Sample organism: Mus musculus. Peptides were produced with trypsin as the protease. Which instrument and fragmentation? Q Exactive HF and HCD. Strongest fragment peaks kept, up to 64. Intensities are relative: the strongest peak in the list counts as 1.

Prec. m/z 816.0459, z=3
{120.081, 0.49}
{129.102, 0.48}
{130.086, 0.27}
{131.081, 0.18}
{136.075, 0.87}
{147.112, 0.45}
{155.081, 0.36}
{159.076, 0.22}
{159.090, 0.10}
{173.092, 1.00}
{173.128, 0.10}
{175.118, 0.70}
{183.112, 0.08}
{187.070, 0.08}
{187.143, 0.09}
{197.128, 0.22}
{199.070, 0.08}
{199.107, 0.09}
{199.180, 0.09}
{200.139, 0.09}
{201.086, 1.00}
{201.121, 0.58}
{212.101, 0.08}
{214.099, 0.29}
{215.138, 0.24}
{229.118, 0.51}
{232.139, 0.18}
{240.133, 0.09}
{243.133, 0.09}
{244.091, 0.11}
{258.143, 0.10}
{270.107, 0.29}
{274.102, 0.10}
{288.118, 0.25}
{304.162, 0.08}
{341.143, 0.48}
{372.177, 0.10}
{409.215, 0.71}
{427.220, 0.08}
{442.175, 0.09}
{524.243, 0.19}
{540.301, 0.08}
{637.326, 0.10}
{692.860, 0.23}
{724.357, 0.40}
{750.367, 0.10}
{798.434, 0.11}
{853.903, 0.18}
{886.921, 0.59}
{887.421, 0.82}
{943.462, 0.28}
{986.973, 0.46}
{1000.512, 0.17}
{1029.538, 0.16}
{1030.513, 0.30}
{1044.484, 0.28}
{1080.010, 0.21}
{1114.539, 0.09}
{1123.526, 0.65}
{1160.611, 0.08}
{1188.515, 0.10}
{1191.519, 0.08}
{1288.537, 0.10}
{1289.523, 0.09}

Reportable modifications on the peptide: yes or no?
Modifications to report: none.

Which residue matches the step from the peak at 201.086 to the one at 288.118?
The gap amounts to 87.032; the matching residue is serine (S) at residue mass 87.032.

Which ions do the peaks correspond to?
173.092 = a(2), 201.086 = b(2), 136.075 = imm(Y), 887.421 = y(7), 409.215 = y(3), 175.118 = y(1), 1123.526 = y(20)^2+, 886.921 = y(15)^2+, 201.121 = int SL, 229.118 = int DL, 341.143 = b(4)-18, 986.973 = y(17)^2+, 724.357 = y(6), 270.107 = b(3)-18, 1044.484 = y(18)^2+, 943.462 = y(16)^2+, 288.118 = b(3), 692.860 = y(11)^2+, 159.076 = int SA, 1080.010 = y(19)^2+, 524.243 = y(4), 131.081 = int SA-28, 1000.512 = y(8), 637.326 = y(5), 274.102 = int SAD, 750.367 = y(12)^2+, 173.128 = int SL-28, 258.143 = int SLG, 240.133 = int SLG-18, 187.070 = int AD, 183.112 = int SL-18

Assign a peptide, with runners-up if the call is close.
AESADSLGSEDRDLLYSIDAYR, 99%

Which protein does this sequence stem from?
Anillin (Anln, Q8K298), residues 651 to 672.